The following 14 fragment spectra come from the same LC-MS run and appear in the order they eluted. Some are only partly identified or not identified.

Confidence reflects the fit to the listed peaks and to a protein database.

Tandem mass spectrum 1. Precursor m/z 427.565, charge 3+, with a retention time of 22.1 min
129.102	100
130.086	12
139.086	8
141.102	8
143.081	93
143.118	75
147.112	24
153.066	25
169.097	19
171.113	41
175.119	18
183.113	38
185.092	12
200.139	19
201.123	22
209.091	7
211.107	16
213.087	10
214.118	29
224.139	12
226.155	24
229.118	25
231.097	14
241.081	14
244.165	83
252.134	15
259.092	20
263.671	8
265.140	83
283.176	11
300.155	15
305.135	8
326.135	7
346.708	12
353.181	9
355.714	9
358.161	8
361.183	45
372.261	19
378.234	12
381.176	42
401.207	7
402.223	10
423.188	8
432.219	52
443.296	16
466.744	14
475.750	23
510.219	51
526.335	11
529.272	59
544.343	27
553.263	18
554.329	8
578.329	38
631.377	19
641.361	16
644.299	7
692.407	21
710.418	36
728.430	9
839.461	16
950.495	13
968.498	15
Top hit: unidentified

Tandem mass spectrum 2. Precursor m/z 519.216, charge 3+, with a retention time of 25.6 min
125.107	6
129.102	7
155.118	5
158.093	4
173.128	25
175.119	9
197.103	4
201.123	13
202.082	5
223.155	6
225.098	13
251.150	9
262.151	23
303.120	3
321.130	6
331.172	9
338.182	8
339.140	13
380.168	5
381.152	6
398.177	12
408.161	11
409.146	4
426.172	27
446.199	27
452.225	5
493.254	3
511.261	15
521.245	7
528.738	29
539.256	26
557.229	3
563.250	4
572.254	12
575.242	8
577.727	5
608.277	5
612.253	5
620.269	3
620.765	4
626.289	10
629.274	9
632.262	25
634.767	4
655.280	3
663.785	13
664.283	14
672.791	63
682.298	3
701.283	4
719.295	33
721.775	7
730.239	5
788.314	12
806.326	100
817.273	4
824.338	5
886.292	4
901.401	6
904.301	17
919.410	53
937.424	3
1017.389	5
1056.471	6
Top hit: LSNSHLSSGEDS(ph)SR
Match confidence: 95%
Competing matches: LSNSHLSSGEDSS(ph)R (5%)
The fragments leave the site open.
Bond coverage: 9 of 13 | From protein: NPH3 domain-containing protein (Mp_5g17270, A0AAF6BJA3) | Position in protein: 971-984 | Species: Marchantia polymorpha
Annotation (top candidate): 806.326 = y8-H3PO4+, 672.791 = y13-H3PO4++, 919.410 = y9-H3PO4+, 719.295 = y7-H3PO4+, 528.738 = y10-H3PO4++, 426.172 = internal SNSH, 446.199 = y4-H3PO4+, 539.256 = b5+, 632.262 = y6-H3PO4+, 173.128 = a2+, 262.151 = y2+, 904.301 = y8+, 511.261 = a5+, 225.098 = internal SH, 339.140 = internal NSH, 201.123 = b2+, 572.254 = y11-H3PO4++, 629.274 = y12-H3PO4++, 331.172 = y3-H3PO4+, 175.119 = y1+, 251.150 = internal HL, 338.182 = internal SHL, 575.242 = y5-H3PO4+, 521.245 = b5-H2O+, 721.775 = y13++, 321.130 = internal NSH-H2O, 223.155 = internal HL-CO, 1056.471 = y10-H3PO4+, 202.082 = internal SN, 577.727 = y10++, 452.225 = internal NSHL, 730.239 = y6+, 1017.389 = y9+, 158.093 = y1-NH3+, 886.292 = y8-H2O+, 197.103 = internal SH-CO, 817.273 = y7+

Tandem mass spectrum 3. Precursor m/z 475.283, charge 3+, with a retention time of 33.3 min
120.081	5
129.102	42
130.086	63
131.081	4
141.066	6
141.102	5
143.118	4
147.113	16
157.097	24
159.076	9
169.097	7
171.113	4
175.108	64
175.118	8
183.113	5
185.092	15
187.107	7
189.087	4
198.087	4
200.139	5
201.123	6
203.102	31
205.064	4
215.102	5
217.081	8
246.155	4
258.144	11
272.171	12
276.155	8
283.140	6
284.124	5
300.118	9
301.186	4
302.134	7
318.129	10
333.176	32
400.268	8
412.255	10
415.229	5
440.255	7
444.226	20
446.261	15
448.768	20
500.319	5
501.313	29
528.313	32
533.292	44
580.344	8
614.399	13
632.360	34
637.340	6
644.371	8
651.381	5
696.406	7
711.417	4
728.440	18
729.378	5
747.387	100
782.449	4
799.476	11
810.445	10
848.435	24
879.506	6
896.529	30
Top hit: KAASGLPANLTKPR
Match confidence: 99%
Bond coverage: 10 of 13 | From protein: Uncharacterized protein (AXG93_1962s1060, A0A176WDU3) | Position in protein: 130-143 | Species: Marchantia polymorpha
Annotation: 528.313 = b6+, 896.529 = y8+, 501.313 = y4+, 448.768 = y8++, 728.440 = y6+, 614.399 = y5+, 272.171 = y2+, 258.144 = internal SGL, 799.476 = y7+, 810.445 = b9+, 175.118 = y1+, 400.268 = y3+, 696.406 = b8+, 440.255 = y8-NH3++, 879.506 = y8-NH3+, 283.140 = internal PAN, 200.139 = b2+, 183.113 = b2-NH3+, 500.319 = a6+, 415.229 = b5+, 711.417 = y6-NH3+, 782.449 = y7-NH3+

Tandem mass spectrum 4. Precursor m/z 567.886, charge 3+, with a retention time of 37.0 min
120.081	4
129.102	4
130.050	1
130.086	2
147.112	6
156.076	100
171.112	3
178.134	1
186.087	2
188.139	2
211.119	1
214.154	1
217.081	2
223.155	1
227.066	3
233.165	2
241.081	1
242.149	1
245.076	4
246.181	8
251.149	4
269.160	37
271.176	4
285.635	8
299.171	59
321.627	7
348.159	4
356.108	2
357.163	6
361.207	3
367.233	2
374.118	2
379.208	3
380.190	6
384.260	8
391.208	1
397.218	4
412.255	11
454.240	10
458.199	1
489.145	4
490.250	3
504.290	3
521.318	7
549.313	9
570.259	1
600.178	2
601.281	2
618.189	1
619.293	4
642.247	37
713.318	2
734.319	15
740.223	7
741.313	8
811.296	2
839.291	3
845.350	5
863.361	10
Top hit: ARDDS(ph)DVEDEEDVK
Match confidence: 99%
Bond coverage: 9 of 13
Annotation: 642.247 = b6-H3PO4+, 734.319 = y6+, 863.361 = y7+, 246.181 = y2+, 741.313 = b7-H3PO4+, 740.223 = b6+, 321.627 = b6-H3PO4++, 147.112 = y1+, 845.350 = y7-H2O+, 619.293 = y5+, 129.102 = y1-H2O+, 489.145 = internal DEED, 490.250 = y4+, 361.207 = y3+, 839.291 = b7+, 356.108 = internal EDE-H2O, 811.296 = a7+, 130.086 = y1-NH3+, 601.281 = y5-H2O+, 374.118 = internal EDE, 458.199 = b4+, 211.119 = b2-NH3+

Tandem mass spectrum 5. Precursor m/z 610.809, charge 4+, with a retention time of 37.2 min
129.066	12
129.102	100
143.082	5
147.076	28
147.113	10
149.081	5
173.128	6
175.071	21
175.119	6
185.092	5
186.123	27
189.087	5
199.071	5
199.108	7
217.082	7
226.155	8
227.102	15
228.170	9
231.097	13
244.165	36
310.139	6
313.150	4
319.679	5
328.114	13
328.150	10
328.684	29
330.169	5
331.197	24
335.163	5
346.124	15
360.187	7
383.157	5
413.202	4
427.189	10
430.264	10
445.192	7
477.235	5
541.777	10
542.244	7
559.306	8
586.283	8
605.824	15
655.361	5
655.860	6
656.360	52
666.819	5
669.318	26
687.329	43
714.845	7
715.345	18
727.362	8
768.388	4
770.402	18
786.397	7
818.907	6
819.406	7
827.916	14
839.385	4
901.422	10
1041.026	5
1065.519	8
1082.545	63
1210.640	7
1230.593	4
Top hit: SSGKPETVDTEVKPSQNPEVSPK
Match confidence: 99%
Bond coverage: 16 of 22 | From protein: Clu domain-containing protein (Mp_6g08800, A0AAF6BQ08) | Position in protein: 33-55 | Species: Marchantia polymorpha
Annotation: 129.102 = y1-H2O+, 1082.545 = y10+, 656.360 = y6+, 687.329 = b7+, 244.165 = y2+, 328.684 = y6++, 147.076 = a2+, 186.123 = internal GK, 669.318 = b7-H2O+, 331.197 = y3+, 175.071 = b2+, 770.402 = y7+, 227.102 = internal PE, 605.824 = y11++, 346.124 = internal DTE, 827.916 = y15++, 231.097 = internal ET, 328.114 = internal DTE-H2O, 328.150 = internal PET, 147.113 = y1+, 430.264 = y4+, 541.777 = y10++, 901.422 = b9+, 228.170 = internal VK, 559.306 = y5+, 226.155 = y2-H2O+, 586.283 = b6+, 1065.519 = y10-NH3+, 786.397 = b8+, 819.406 = y15-NH3++, 360.187 = b4+, 542.244 = internal PETVD, 199.108 = internal PE-CO, 1210.640 = y11+, 217.082 = internal DT, 445.192 = internal ETVD, 818.907 = y15-H2O++, 655.860 = y12++ isotope, 310.139 = internal PET-H2O, 189.087 = internal DT-CO, 185.092 = internal PS, 335.163 = b7-H2O++, 655.361 = y12++, 319.679 = y6-H2O++, 1041.026 = y19++, 199.071 = internal DT-H2O, 768.388 = b8-H2O+, 313.150 = internal PSQ, 1230.593 = b12+, 413.202 = internal PEVS

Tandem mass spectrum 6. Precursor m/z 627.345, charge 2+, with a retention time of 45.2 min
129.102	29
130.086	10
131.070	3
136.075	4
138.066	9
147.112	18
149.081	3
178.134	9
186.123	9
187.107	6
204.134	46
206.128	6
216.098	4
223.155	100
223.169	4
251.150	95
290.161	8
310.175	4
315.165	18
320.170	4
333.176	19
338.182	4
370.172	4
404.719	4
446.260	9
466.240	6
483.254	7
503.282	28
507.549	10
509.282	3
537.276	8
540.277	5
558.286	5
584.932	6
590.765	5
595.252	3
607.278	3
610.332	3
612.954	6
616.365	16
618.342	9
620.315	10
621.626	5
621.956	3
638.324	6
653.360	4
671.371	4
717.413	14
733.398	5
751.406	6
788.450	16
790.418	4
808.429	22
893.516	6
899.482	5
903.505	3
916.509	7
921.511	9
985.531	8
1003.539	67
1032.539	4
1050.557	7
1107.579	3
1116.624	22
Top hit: HLSQATLGLEGK
Match confidence: 99%
Bond coverage: 11 of 11
Annotation: 223.155 = a2+, 251.150 = b2+, 1003.539 = y10+, 204.134 = y2+, 129.102 = y1-H2O+, 503.282 = y5+, 1116.624 = y11+, 808.429 = b8+, 333.176 = y3+, 315.165 = y3-H2O+, 147.112 = y1+, 616.365 = y6+, 788.450 = y8+, 717.413 = y7+, 130.086 = y1-NH3+, 620.315 = b6-H2O+, 618.342 = precursor-H2O++, 446.260 = y4+, 921.511 = b9+, 186.123 = y2-H2O+, 537.276 = b5+, 985.531 = y10-H2O+, 1050.557 = b10+, 916.509 = y9+, 751.406 = b7+, 893.516 = a9+, 638.324 = b6+, 187.107 = y2-NH3+, 466.240 = b4+, 733.398 = b7-H2O+, 899.482 = y9-NH3+, 216.098 = internal SQ, 1032.539 = b10-H2O+, 404.719 = b8++, 338.182 = b3+, 320.170 = b3-H2O+, 790.418 = b8-H2O+, 1107.579 = b11+, 610.332 = a6+, 903.505 = b9-H2O+, 509.282 = a5+

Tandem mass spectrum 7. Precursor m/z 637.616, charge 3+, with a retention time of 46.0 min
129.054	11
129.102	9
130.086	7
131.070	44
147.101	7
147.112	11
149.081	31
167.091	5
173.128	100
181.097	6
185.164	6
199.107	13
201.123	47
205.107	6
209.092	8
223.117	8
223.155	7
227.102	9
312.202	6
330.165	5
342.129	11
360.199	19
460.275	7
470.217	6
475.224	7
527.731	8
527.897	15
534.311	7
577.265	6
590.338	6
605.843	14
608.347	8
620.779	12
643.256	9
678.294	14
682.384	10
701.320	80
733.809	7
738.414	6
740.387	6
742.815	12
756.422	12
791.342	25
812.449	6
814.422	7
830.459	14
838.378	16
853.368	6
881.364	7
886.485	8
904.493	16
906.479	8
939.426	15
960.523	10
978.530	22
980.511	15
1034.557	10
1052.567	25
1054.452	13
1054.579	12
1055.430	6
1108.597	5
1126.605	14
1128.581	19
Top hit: SLEPEDSVDTHPEDQGR
Match confidence: 99%
Bond coverage: 12 of 16 | From protein: polynucleotide adenylyltransferase (AXG93_1356s1160, A0A176WRZ7) | Position in protein: 146-162 | Species: Marchantia polymorpha
Annotation: 173.128 = a2+, 701.320 = y6+, 201.123 = b2+, 791.342 = y14++, 360.199 = y3+, 838.378 = y7+, 939.426 = y8+, 527.897 = y14+++, 678.294 = y12++, 199.107 = internal EP-CO, 1054.452 = y9+, 620.779 = y11++, 742.815 = y13++, 342.129 = internal PED, 227.102 = internal EP, 643.256 = internal PEDSVD, 527.731 = y9++, 209.092 = internal EP-H2O, 733.809 = y13-H2O++, 475.224 = y4+, 470.217 = y8++, 577.265 = y10++, 330.165 = b3+

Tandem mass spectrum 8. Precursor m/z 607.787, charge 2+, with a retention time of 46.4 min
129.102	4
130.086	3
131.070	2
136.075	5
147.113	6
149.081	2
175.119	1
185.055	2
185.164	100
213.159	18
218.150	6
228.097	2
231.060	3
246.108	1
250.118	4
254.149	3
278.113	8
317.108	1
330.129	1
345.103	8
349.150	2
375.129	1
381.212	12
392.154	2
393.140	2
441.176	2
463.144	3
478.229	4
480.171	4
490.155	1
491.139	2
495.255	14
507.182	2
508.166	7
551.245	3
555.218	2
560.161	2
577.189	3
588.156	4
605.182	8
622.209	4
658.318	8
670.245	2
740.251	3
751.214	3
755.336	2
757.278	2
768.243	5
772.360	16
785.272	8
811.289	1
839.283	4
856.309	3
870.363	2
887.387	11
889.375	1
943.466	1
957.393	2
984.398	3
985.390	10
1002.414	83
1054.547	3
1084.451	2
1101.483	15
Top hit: IVN(deam)DNYNYAK
Match confidence: 99%
Bond coverage: 9 of 9 | From protein: Nucleolar protein 56 (AXG93_2415s1090, A0A176VUP9) | Position in protein: 250-259 | Species: Marchantia polymorpha
Annotation: 185.164 = a2+, 1002.414 = y8+, 213.159 = b2+, 772.360 = y6+, 1101.483 = y9+, 495.255 = y4+, 381.212 = y3+, 887.387 = y7+, 985.390 = y8-NH3+, 345.103 = internal N(deam)DN, 658.318 = y5+, 278.113 = internal NY, 508.166 = internal N(deam)DNY, 218.150 = y2+, 147.113 = y1+, 136.075 = Imm-Y, 478.229 = y4-NH3+, 129.102 = y1-H2O+, 250.118 = internal NY-CO, 231.060 = internal N(deam)D, 130.086 = y1-NH3+, 984.398 = y8-H2O+, 551.245 = y9++, 755.336 = y6-NH3+, 1084.451 = y9-NH3+, 392.154 = internal NYN, 349.150 = internal NYA, 555.218 = internal NYNY, 393.140 = internal DNY, 870.363 = y7-NH3+, 507.182 = internal DNYN, 441.176 = internal YNY, 330.129 = internal VN(deam)D

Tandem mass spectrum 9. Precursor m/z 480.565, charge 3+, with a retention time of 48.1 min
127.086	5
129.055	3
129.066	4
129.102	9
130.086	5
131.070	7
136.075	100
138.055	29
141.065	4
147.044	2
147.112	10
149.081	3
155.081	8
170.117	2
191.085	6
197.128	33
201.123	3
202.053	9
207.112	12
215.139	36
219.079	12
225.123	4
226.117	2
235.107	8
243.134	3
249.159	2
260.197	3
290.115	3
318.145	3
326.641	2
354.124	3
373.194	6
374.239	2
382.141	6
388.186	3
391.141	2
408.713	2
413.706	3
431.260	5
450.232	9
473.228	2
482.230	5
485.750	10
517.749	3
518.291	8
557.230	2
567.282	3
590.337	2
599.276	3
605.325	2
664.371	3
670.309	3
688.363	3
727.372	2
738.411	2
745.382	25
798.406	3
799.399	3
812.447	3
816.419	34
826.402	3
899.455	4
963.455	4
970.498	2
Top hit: ELYAM(ox)AGT(-h2o)SSGNLK
Match confidence: 85%
Bond coverage: 12 of 13 | From protein: Uncharacterized protein (AXG93_399s1250, A0A176WL04) | Position in protein: 2197-2210 | Species: Marchantia polymorpha
Annotation: 136.075 = Imm-Y, 215.139 = a2+, 816.419 = y9+, 745.382 = y8+, 207.112 = internal YA-CO, 219.079 = internal AM(ox), 485.750 = y11-CH4SO++, 147.112 = y1+, 129.102 = y1-H2O+, 450.232 = y10-CH4SO++, 518.291 = y5+, 235.107 = internal YA, 373.194 = y8++, 382.141 = internal YAM(ox), 191.085 = internal AM(ox)-CO, 130.086 = y1-NH3+, 431.260 = y4+, 482.230 = y10++, 225.123 = b2-H2O+, 141.065 = internal GT(-h2o), 899.455 = y10-CH4SO+, 129.066 = internal AG, 963.455 = y10+, 243.134 = b2+, 798.406 = y9-H2O+, 388.186 = b3-H2O+, 260.197 = y2+, 599.276 = y12++, 290.115 = internal AM(ox)A, 567.282 = y12-CH4SO++, 688.363 = y7+, 799.399 = y9-NH3+, 517.749 = y11++, 727.372 = y8-H2O+, 408.713 = y9++, 605.325 = y6+, 473.228 = y10-H2O++, 970.498 = y11-CH4SO+, 374.239 = y3+

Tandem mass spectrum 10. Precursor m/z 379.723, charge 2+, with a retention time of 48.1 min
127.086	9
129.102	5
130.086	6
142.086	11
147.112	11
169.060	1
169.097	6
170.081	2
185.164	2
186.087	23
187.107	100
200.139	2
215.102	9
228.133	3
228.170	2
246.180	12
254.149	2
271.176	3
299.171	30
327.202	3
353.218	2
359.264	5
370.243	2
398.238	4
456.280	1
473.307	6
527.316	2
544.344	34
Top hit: DVANLVK
Match confidence: 99%
Bond coverage: 5 of 6 | From protein: Biotin carboxyl carrier protein of acetyl-CoA carboxylase (AXG93_3932s1090, A0A176VKB0) | Position in protein: 105-111 | Species: Marchantia polymorpha
Annotation: 187.107 = a2+, 544.344 = y5+, 299.171 = internal ANL, 186.087 = internal AN, 246.180 = y2+, 147.112 = y1+, 215.102 = b2+, 130.086 = y1-NH3+, 473.307 = y4+, 129.102 = y1-H2O+, 359.264 = y3+, 398.238 = internal VANL, 228.133 = internal NL, 327.202 = internal NLV, 228.170 = y2-H2O+, 527.316 = y5-NH3+, 200.139 = internal NL-CO, 456.280 = y4-NH3+

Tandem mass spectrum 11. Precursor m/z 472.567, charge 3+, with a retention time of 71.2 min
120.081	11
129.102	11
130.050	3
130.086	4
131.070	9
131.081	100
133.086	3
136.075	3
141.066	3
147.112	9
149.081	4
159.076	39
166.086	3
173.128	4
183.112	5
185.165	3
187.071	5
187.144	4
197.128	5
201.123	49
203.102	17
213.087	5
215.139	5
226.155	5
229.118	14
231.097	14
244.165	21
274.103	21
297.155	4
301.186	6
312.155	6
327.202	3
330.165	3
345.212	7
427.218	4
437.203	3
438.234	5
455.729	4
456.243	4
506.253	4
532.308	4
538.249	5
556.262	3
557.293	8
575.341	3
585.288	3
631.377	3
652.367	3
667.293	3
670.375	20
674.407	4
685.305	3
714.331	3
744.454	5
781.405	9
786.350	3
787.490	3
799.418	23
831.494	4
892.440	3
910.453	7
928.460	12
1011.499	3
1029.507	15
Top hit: SADLTEELTE(-h2o)TPK
Match confidence: 75%
Competing matches: SADLTEELTET(-h2o)PK (10%)
The fragments leave the site open.
Annotation (top candidate): 131.081 = a2+, 201.123 = internal DL-CO, 159.076 = b2+, 799.418 = y7+, 274.103 = b3+, 244.165 = y2+, 670.375 = y6+, 203.102 = internal TE-CO, 1029.507 = y9+, 231.097 = internal TE, 229.118 = internal DL, 928.460 = y8+, 129.102 = y1-H2O+, 781.405 = y7-H2O+, 147.112 = y1+, 557.293 = y5+, 910.453 = y8-H2O+, 345.212 = y3+, 312.155 = internal DLT-H2O, 213.087 = internal TE(-h2o), 197.128 = internal LT-H2O, 215.139 = internal LT, 438.234 = y4-H2O+, 226.155 = y2-H2O+, 187.071 = internal AD, 427.218 = internal LTE(-h2o)T, 455.729 = y8-H2O++, 130.086 = y1-NH3+, 506.253 = y9-H2O++, 456.243 = y4+, 187.144 = internal LT-CO, 1011.499 = y9-H2O+, 652.367 = y6-H2O+, 327.202 = y3-H2O+, 330.165 = internal DLT, 141.066 = b2-H2O+

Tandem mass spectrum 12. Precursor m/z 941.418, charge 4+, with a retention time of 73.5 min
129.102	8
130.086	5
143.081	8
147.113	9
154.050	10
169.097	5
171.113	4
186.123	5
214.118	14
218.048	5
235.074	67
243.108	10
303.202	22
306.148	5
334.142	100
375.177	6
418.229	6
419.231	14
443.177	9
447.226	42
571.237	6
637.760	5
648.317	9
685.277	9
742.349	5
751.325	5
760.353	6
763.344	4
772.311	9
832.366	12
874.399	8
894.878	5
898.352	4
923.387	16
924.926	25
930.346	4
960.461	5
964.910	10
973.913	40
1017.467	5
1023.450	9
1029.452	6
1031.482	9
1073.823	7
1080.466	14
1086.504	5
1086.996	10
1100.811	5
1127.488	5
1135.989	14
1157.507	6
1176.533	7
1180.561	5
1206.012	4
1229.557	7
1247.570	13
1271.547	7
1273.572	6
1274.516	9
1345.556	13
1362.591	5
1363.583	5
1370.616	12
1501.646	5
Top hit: SM(ox)VLPSEEQNSSGLQNVTGGTEGVASEKS(ph)DTEDGVK
Match confidence: 98%
Bond coverage: 21 of 35 | From protein: Uncharacterized protein (AXG93_163s1270, A0A176VCA7) | Position in protein: 1034-1069 | Species: Marchantia polymorpha
Annotation: 334.142 = b3+, 235.074 = b2+, 447.226 = b4+, 973.913 = y19++, 924.926 = y19-H3PO4++, 303.202 = y3+, 923.387 = y18++, 1135.989 = y22-NH3++, 214.118 = internal NV, 419.231 = a4+, 1080.466 = y21++, 1345.556 = y12+, 1247.570 = y12-H3PO4+, 832.366 = y8-H3PO4+, 964.910 = y19-H2O++, 243.108 = internal QN, 648.317 = y6+, 443.177 = internal PSEE, 685.277 = internal PSEEQN, 1023.450 = y20++, 1031.482 = y21-H3PO4++, 147.113 = y1+, 1274.516 = y11+, 874.399 = y18-H3PO4++, 129.102 = y1-H2O+, 1176.533 = y11-H3PO4+, 1229.557 = y24++, 571.237 = internal PSEEQ, 760.353 = b7+, 418.229 = y4+, 1363.583 = b13+ isotope, 130.086 = y1-NH3+, 637.760 = y11++, 1362.591 = b13+, 742.349 = b7-H2O+, 1501.646 = y14+, 894.878 = y17++, 186.123 = internal NV-CO, 1017.467 = b9+, 960.461 = y9-H3PO4+, 306.148 = a3+, 1180.561 = y24-H3PO4++, 751.325 = y14++, 930.346 = y8+, 763.344 = y7+, 171.113 = internal GL

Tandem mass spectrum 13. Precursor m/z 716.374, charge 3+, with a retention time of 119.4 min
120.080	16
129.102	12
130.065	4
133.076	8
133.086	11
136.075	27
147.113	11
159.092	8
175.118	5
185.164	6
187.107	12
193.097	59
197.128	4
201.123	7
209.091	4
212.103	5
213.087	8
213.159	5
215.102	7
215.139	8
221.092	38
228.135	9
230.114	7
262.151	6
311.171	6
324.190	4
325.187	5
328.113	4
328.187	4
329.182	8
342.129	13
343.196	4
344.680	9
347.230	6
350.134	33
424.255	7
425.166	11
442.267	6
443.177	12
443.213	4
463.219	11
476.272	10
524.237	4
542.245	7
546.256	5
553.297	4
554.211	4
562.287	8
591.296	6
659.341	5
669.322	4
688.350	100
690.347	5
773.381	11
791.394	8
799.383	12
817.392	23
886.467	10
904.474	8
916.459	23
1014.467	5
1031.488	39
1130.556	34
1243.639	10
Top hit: GYEIVQTLIVDVEPDETVK
Match confidence: 99%
Bond coverage: 16 of 18 | From protein: Band 7 domain-containing protein (AXG93_2931s1000, A0A176VVM3) | Position in protein: 132-150 | Species: Marchantia polymorpha
Annotation: 688.350 = y6+, 193.097 = a2+, 1031.488 = y9+, 221.092 = b2+, 1130.556 = y10+, 350.134 = b3+, 136.075 = Imm-Y, 916.459 = y8+, 817.392 = y7+, 342.129 = internal EPD, 799.383 = y7-H2O+, 187.107 = internal VD-CO, 129.102 = y1-H2O+, 443.177 = internal PDET, 463.219 = b4+, 773.381 = b7-H2O+, 147.113 = y1+, 476.272 = y4+, 886.467 = b8-H2O+, 1243.639 = y11+, 228.135 = internal VQ, 344.680 = y6++, 791.394 = b7+, 562.287 = b5+, 215.139 = internal TL, 213.087 = internal PD, 329.182 = internal VQT, 904.474 = b8+, 542.245 = internal PDETV, 230.114 = internal QT, 201.123 = internal TV, 215.102 = internal VD, 442.267 = internal IVQT, 311.171 = internal VQT-H2O, 347.230 = y3+, 185.164 = internal IV-CO, 591.296 = y5+, 212.103 = internal QT-H2O, 213.159 = internal IV, 325.187 = internal QTL-H2O, 690.347 = b6+, 1014.467 = y9-NH3+, 343.196 = internal QTL, 328.187 = internal IVD, 197.128 = internal TL-H2O, 443.213 = internal VDVE

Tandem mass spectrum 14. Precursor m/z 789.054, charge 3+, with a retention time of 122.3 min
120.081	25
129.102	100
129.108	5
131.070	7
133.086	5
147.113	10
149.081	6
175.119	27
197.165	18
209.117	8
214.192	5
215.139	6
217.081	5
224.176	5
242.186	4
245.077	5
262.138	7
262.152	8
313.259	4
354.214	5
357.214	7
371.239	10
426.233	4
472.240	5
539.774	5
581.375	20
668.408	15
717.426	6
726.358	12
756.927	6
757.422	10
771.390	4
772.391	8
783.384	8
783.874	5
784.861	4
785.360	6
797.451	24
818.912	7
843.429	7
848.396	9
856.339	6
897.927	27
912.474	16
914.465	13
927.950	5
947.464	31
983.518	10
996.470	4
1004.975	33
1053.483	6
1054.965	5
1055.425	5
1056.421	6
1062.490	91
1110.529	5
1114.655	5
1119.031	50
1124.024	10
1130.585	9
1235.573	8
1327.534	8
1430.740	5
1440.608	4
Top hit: KIDDVVEDAVEFADESPLPVR plus a sodium ion in place of a proton (+21.982 Da), site not determined
Match confidence: 90%
From protein: Pyruvate dehydrogenase E1 component subunit alpha (AXG93_1052s1020, A0A176VU04) | Position in protein: 379-399 | Species: Marchantia polymorpha
Annotation: 1062.490 = y19++, 1119.031 = y20++, 1004.975 = y18++, 947.464 = y17++, 897.927 = y16++, 175.119 = y1+, 120.081 = Imm-F, 797.451 = y7+, 581.375 = y5+, 912.474 = y8+, 668.408 = y6+, 726.358 = y13++, 371.239 = y3+, 983.518 = y9+, 848.396 = y15++, 1130.585 = y10+, 783.384 = precursor-NH3+++, 1235.573 = b11+, 357.214 = b3+, 785.360 = b14++ isotope, 1053.483 = y19-H2O++, 354.214 = y3-NH3+, 224.176 = b2-H2O+, 1110.529 = y20-NH3++, 245.077 = internal ED, 217.081 = internal ES, 783.874 = y14++, 214.192 = a2+, 472.240 = b4+, 242.186 = b2+, 996.470 = y18-NH3++, 784.861 = b14++

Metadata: Sample species: Marchantia polymorpha. Digestion: trypsin. Acquired on Orbitrap Exploris 480 with HCD.